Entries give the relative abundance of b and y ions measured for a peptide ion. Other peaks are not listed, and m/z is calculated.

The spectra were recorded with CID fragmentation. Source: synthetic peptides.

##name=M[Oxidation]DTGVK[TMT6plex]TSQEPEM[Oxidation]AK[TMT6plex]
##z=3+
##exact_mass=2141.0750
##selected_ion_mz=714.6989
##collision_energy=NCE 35
No.,m/z,Intensity,assignment
1,820.444,1000,y5
2,410.725,910,y5^2
3,661.827,660,b10^2
4,1322.646,380,b10
5,447.313,240,y2
6,594.348,240,y3
7,376.276,200,y1
8,949.486,200,y6
9,811.945,160,y10^2
10,597.305,150,b9^2
11,475.247,120,y6^2
12,848.392,100,b13^2
13,633.316,90,y9^2
14,883.911,90,b14^2
15,1065.545,90,b8
16,774.874,80,b12^2
17,877.465,80,b6
18,889.990,70,y12^2
19,1193.603,70,b9
20,421.139,50,b4
21,978.513,50,b7
22,723.391,40,y4
23,861.479,40,y11^2
24,940.514,40,y13^2
25,1077.545,40,y7
26,1164.577,40,y8
27,439.236,30,b6^2
28,489.760,30,b7^2
29,520.207,30,b5
30,539.276,30,y7^2
31,362.199,20,y4^2
32,582.792,20,y8^2
33,263.070,10,b2
34,364.117,10,b3

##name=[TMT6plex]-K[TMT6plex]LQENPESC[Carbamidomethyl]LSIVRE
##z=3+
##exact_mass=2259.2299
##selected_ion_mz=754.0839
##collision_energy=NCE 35
No.,m/z,Intensity,assignment
1,536.332,1000,b5^2
2,649.379,570,b7^2
3,1189.588,530,y10
4,963.493,420,y8
5,479.310,330,b4^2
6,414.789,240,b3^2
7,603.346,220,y5
8,872.969,210,b11^2
9,1071.656,200,b5
10,772.911,180,b9^2
11,829.453,160,b10^2
12,692.895,150,b8^2
13,584.858,140,b6^2
14,876.461,140,y7
15,716.430,130,y6
16,1303.631,130,y11
17,595.298,120,y10^2
18,979.045,120,b13^2
19,587.428,100,b1
20,700.512,90,b2
21,957.613,80,b4
22,1092.535,80,y9
23,294.218,70,b1^2
24,350.760,70,b2^2
25,516.314,60,y4
26,828.571,60,b3
27,929.511,60,b12^2
28,403.230,50,y3
29,1432.674,40,y12
30,304.162,30,y2
31,1057.096,20,b14^2
32,1560.732,20,y13
33,1673.816,20,y14
34,1544.814,10,b9

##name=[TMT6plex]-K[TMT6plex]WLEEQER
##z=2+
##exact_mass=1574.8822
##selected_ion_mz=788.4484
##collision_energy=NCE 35
No.,m/z,Intensity,assignment
1,1015.634,1000,b4
2,561.263,868,y4
3,701.393,830,b7^2
4,1401.778,792,b7
5,1144.677,773,b5
6,989.469,679,y7
7,587.428,660,b1
8,432.220,528,y3
9,773.507,472,b2
10,636.871,377,b6^2
11,508.321,358,b4^2
12,572.842,245,b5^2
13,886.591,208,b3
14,690.305,189,y5
15,803.389,189,y6
16,1272.735,132,b6
17,402.198,57,y6^2
18,304.162,19,y2

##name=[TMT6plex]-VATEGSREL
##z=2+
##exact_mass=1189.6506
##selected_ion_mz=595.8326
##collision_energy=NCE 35
No.,m/z,Intensity,assignment
1,561.299,1000,y5
2,465.764,950,b7^2
3,630.366,900,b4
4,862.427,840,y8
5,530.285,650,b8^2
6,329.239,400,b1
7,791.389,330,y7
8,400.276,280,b2
9,774.419,240,b6
10,501.323,220,b3
11,687.387,160,b5
12,690.342,100,y6
13,504.278,50,y4
14,417.246,40,y3
15,396.198,10,y7^2

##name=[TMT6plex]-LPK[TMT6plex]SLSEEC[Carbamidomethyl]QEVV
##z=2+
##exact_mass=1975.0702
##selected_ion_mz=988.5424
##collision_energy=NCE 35
No.,m/z,Intensity,assignment
1,880.469,1000,b11^2
2,930.003,720,b12^2
3,815.947,190,b10^2
4,1633.830,70,y12
5,671.903,50,b8^2
6,751.918,50,b9^2
7,1342.798,40,b8
8,343.254,30,b1
9,607.381,30,b7^2
10,797.565,30,b3
11,817.419,20,y12^2
12,884.597,20,b4
13,979.404,20,y8
14,997.681,20,b5
15,1084.713,20,b6
16,1213.756,20,b7

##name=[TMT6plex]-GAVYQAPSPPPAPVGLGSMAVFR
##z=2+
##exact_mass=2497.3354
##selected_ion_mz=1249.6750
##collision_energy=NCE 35
No.,m/z,Intensity,assignment
1,1679.894,1000,y17
2,1495.809,760,y15
3,748.419,710,b5
4,819.456,690,b6
5,1003.541,490,b8
6,1133.614,270,y11
7,620.361,230,b4
8,1750.931,230,y18
9,457.297,200,b3
10,1398.756,170,y14
11,1301.703,110,y13
12,791.924,90,y16^2
13,937.492,90,y9
14,1365.736,90,b12
15,1582.841,80,y16
16,767.387,60,y7
17,1878.990,50,y19
18,358.229,40,b2
19,916.509,40,b7
20,1204.651,30,y12
21,1561.858,30,b14
22,699.882,20,y14^2
23,880.471,20,y8
24,1100.594,20,b9
25,1731.963,20,b16
26,623.333,10,y5
27,710.365,10,y6
28,1036.561,10,y10
29,1197.646,10,b10

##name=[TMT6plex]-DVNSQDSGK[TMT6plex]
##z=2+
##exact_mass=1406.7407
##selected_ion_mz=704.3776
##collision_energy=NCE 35
No.,m/z,Intensity,assignment
1,520.329,1000,y3
2,888.426,810,b6
3,645.341,381,b4
4,345.197,238,b1
5,773.399,238,b5
6,850.447,238,y6
7,964.490,238,y7
8,444.266,190,b2
9,532.283,190,y8^2
10,558.308,190,b3
11,635.356,190,y4
12,376.276,143,y1
13,433.297,143,y2
14,482.749,95,y7^2
15,763.415,95,y5
16,1032.479,48,b8
17,1063.558,48,y8

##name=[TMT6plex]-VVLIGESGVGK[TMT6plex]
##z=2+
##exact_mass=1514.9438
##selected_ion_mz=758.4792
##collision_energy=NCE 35
No.,m/z,Intensity,assignment
1,862.483,1000,y7
2,541.391,700,b3
3,654.475,690,b4
4,676.419,460,y5
5,975.567,450,y8
6,428.307,430,b2
7,1088.651,380,y9
8,1187.720,370,y10
9,840.539,300,b6
10,329.239,270,b1
11,433.297,250,y2
12,589.387,240,y4
13,1083.661,170,b9
14,711.497,160,b5
15,376.276,150,y1
16,805.462,150,y6
17,927.571,140,b7
18,532.366,80,y3
19,984.593,70,b8
20,1140.683,70,b10
21,594.363,20,y10^2

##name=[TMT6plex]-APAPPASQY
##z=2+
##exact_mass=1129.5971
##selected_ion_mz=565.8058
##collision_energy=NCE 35
No.,m/z,Intensity,assignment
1,469.297,1000,b3
2,662.314,790,y6
3,734.440,250,b6
4,663.403,190,b5
5,821.472,150,b7
6,397.172,110,y3
7,830.404,70,y8
8,301.207,60,b1
9,310.140,60,y2
10,468.209,60,y4
11,949.530,40,b8
12,182.081,20,y1
13,398.260,20,b2
14,733.352,20,y7

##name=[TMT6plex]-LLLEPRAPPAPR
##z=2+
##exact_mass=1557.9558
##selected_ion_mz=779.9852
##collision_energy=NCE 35
No.,m/z,Intensity,assignment
1,698.465,1000,b4
2,861.505,710,y8
3,537.314,210,y5
4,569.422,150,b3
5,608.352,150,y6
6,456.338,140,b2
7,1022.656,140,b7
8,431.256,120,y8^2
9,343.209,110,y3
10,951.619,100,b6
11,1287.799,90,b10
12,692.929,70,b11^2
13,1384.851,60,b11
14,644.403,50,b10^2
15,1103.632,40,y10
16,272.172,30,y2
17,608.884,30,b9^2
18,1216.761,30,b9
19,552.320,20,y10^2
20,990.548,20,y9
21,440.262,10,y4
22,476.313,10,b6^2
23,511.832,10,b7^2
24,560.358,10,b8^2

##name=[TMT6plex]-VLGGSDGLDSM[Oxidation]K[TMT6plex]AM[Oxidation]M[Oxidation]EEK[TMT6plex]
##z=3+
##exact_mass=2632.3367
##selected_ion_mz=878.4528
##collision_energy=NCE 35
No.,m/z,Intensity,assignment
1,758.425,1000,b6
2,795.901,1000,y9^2
3,815.446,1000,b7
4,1043.557,1000,b9
5,938.467,333,y12^2

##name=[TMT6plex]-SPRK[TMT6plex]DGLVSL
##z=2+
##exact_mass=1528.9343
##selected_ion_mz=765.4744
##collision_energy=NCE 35
No.,m/z,Intensity,assignment
1,521.824,1000,b5^2
2,656.411,290,b8^2
3,699.927,210,b9^2
4,606.877,130,b7^2
5,607.377,120,y9^2
6,550.335,60,b6^2
7,1213.747,40,y9
8,317.202,30,b1
9,570.356,20,b3
10,960.593,20,y7
11,1042.641,10,b5